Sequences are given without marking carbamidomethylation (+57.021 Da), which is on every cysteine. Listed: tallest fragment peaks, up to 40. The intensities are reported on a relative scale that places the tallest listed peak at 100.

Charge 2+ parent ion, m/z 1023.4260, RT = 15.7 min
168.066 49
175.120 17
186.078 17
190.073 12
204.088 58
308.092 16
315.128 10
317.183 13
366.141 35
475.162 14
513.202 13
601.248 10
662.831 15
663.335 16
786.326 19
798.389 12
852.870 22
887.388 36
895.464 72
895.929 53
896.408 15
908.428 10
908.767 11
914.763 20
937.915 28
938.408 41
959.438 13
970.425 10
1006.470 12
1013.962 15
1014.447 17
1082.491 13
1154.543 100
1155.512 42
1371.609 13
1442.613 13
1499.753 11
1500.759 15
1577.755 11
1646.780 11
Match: [Formyl]-TGQCECQPGITGQHCER
How sure: 80%
Close rivals: none
Peak labels:
y(1)	175.120
b(3)	315.128
b(4)	475.162
y(4)	601.248
y(6)	786.326
y(7)	887.388
y(10)	1154.543
y(12)	1442.613

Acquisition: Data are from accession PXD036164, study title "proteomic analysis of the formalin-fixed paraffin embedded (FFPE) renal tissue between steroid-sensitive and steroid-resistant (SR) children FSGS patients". Organism: Homo sapiens. Recorded for this sample: material: kidney biopsy, formalin-fixed paraffin-embedded; clinical group: focal segmental glomerulosclerosis (children). Digestion: trypsin. The instrument in this experiment was Q Exactive HF; ions were fragmented by HCD.